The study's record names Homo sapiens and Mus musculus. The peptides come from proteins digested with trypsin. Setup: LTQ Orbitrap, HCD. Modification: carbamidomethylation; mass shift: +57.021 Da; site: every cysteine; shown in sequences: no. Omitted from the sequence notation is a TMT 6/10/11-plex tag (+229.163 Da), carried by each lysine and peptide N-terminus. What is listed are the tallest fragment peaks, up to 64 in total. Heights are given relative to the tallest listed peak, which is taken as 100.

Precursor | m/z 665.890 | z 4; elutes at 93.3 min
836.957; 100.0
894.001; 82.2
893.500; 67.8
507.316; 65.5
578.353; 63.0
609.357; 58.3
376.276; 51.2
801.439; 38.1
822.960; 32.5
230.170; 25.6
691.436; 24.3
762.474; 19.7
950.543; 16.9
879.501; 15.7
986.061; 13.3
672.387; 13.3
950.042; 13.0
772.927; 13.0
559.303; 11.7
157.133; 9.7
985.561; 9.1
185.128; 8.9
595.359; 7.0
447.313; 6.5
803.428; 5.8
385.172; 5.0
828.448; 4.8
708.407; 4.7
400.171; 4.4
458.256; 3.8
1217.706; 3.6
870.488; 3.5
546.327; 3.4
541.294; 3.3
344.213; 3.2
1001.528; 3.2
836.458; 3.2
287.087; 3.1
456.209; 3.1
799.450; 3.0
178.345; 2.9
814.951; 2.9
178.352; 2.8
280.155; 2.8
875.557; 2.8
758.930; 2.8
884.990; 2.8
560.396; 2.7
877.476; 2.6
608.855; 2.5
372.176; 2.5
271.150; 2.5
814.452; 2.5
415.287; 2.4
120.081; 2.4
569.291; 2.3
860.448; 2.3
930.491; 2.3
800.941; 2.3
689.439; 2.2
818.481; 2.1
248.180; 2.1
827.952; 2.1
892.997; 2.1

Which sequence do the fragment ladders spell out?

The precursor, m/z 665.890 with charge state 4+, has neutral mass 2659.531 Da.

From the C-terminus, the y series, with water plus one proton (19.018) as its origin:
y1 376.276: +357.258 = K(+229.16)
y2 507.316: +131.040 = M
y3 578.353: +71.037 = A
y4 691.436: +113.083 = L/I
y5 762.474: +71.038 = A
y6 875.557: +113.083 = L/I
What is left from the last y ion to MH+: 1784.98 = an unresolved gap

Series: b; read from: N-terminus; start: a proton (1.007):
b1 344.213: +343.206 = N with the terminal +229.16
b2 458.256: +114.043 = N
b3 559.303: +101.047 = T
b4 672.387: +113.084 = L/I
b5 803.428: +131.041 = M
b6 860.448: +57.020 = G
b7 1217.706: +357.258 = K(+229.16)

Across the two ladders, b 1217.706 to the complement of y 875.557: 568.28 = an unresolved gap

What the steps support is NNTLMGK(568.28 Da)LALAMK; they leave the rest open. Mass does not tell L from I, so L stands for either.

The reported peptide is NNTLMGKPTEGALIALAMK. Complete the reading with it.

PTEGAL accounts for the 568.28 gap (calc. 568.286).
The peptide's calculated mass is 2659.537 Da.

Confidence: near certain
Peaks accounted for:
ion	m/z
y1	376.276
y2	507.316
y3	578.353
y4	691.436
y5	762.474
y6	875.557
b1	344.213
b2	458.256
b3	559.303
b4	672.387
b5	803.428
b6	860.448
b7	1217.706
b7++	609.357
b9++	708.407
b10++	772.927
b11++	801.439
b12++	836.957
b13++	893.500
b14++	950.042
b15++	985.561
b3-H2O	541.294
b12-H2O++	827.952
b12-NH3++	828.448
b13-NH3++	884.990
AL-CO internal	157.133
AL internal	185.128
PTEG internal	385.172
GK internal	415.287
PTEGA internal	456.209
MGK internal	546.327
PTEGAL internal	569.291
whole tag	230.170
b13++ M+1	894.001
b14++ M+1	950.543
b15++ M+1	986.061